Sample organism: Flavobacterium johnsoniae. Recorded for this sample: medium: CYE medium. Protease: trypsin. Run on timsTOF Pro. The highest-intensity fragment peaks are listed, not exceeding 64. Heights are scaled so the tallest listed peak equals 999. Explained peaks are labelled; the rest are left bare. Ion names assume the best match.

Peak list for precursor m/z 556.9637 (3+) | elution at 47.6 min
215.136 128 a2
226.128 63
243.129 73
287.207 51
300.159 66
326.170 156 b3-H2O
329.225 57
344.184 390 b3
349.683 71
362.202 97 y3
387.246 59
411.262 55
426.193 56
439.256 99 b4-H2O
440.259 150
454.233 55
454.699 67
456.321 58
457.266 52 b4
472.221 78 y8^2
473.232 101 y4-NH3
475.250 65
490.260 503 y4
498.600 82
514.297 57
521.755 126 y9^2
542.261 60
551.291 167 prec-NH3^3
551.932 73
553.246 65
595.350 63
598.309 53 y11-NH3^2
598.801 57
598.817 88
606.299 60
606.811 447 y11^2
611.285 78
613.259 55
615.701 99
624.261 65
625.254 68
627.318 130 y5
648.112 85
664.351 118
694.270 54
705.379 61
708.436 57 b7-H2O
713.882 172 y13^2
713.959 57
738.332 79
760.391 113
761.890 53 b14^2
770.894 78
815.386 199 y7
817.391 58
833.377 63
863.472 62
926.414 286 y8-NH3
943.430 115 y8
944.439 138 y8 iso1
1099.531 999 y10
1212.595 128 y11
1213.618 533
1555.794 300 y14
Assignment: IETIIGVQGMHQTNK
Conf.: possible
Other contenders: IETILGVQGMHQTNK (possible)
Leucine and isoleucine cannot be told apart here.
Observed mass: 1667.869 Da